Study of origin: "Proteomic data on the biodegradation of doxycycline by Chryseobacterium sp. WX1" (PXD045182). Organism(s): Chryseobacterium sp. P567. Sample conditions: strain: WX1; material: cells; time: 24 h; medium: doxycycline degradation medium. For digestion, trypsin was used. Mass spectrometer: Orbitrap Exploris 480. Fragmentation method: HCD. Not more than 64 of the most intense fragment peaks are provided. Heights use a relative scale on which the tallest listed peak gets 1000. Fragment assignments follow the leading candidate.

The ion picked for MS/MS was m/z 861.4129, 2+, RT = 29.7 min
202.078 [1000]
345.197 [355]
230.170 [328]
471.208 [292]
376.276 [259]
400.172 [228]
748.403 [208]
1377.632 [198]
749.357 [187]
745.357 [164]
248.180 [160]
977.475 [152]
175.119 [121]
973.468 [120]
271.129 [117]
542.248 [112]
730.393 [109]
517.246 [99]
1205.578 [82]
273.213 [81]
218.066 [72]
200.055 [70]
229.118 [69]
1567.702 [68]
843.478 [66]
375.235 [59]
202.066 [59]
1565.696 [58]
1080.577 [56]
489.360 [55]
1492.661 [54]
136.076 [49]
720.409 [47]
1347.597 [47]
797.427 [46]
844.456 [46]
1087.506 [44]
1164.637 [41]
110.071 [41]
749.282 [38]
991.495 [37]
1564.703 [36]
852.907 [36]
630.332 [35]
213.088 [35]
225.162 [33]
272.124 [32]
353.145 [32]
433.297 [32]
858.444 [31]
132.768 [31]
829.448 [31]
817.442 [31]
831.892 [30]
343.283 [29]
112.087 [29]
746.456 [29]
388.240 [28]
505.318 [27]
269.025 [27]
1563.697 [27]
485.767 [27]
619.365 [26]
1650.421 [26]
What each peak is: y1 175.119, y3 375.235, y6 749.357, y8 977.475, y10 1205.578, y12 1377.632, b1 345.197, b3 517.246, b4 630.332, b5 745.357, b6 858.444, b7 973.468, b8 1087.506, b10 1347.597, p-NH3++ 852.907, Imm-R-NH3 112.087, whole tag 230.170
Proposed sequence: (tmt)-N(deam)GDIDIDNMEVTR [high]
PTMs: a TMT 6/10/11-plex tag on the N-terminus and deamidation on N1 | Chemical formula: C67[13C]4H117N18[15N]O28S | Monoisotopic mass: 1720.8141 Da